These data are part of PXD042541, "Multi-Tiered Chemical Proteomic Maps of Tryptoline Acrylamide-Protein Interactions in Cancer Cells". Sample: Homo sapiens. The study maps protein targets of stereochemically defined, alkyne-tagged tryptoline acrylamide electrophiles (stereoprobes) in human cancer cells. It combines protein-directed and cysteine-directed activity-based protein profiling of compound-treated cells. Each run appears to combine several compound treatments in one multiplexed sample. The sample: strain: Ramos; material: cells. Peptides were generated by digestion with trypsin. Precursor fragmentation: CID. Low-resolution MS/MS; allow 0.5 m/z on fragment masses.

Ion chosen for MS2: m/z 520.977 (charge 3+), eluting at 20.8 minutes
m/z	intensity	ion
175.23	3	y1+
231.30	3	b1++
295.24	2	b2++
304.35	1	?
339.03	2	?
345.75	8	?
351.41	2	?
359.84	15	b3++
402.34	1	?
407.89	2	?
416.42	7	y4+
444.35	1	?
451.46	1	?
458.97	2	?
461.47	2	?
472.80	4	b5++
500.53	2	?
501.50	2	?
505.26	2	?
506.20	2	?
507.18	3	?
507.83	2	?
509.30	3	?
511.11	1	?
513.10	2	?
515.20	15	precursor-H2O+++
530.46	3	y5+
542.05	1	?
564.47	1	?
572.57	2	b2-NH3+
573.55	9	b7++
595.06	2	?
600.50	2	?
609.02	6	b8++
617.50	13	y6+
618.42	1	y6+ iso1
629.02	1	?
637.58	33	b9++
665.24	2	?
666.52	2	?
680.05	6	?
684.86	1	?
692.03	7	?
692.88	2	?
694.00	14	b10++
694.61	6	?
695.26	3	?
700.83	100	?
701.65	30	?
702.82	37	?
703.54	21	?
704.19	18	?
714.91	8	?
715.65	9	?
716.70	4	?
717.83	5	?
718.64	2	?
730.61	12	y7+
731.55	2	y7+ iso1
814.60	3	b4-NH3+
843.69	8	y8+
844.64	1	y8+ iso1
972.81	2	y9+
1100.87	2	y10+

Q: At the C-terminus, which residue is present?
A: Arginine (R)

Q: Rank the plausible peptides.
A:
1) [+304.2071]-RQEILSNAGLR: 99%